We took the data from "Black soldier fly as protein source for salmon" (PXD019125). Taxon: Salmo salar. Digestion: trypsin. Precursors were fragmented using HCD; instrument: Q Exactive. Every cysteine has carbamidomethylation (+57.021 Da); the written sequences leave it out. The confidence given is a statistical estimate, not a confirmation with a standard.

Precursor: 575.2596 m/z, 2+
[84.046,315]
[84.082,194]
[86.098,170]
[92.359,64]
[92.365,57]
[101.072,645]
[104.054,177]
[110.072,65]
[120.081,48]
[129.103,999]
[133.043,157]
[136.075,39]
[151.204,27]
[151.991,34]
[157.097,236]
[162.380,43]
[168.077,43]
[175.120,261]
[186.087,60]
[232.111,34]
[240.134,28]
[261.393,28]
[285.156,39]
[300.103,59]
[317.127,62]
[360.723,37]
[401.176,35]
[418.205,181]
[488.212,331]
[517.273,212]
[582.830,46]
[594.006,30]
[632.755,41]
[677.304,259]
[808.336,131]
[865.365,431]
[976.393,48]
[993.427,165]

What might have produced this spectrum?
GVQGMCVNER
Est. probability: 99%

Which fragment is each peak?
84.046 is Imm-E-H2O, 101.072 is Imm-Q, 104.054 is Imm-M, 129.103 is a2, 133.043 is Imm-C(cam), 157.097 is b2, 175.120 is y1, 186.087 is internal-QG, 285.156 is b3, 317.127 is internal-QGM, 401.176 is y3-NH3, 418.205 is y3, 488.212 is y8-H2O++, 517.273 is y4, 677.304 is y5, 865.365 is y7, 976.393 is y8-NH3, 993.427 is y8

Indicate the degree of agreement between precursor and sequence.
Computed m/z 575.2606, giving -1.8 ppm error.

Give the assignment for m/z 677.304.
What appears at m/z 677.304 is y5, namely the last 5 residues (CVNER), charge 1+.

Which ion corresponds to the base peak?
Assignment for m/z 129.103: a2, i.e. the first 2 residues (GV), charge 1+, minus CO.

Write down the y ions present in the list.
y1, y3, y4, y5, y7 and y8.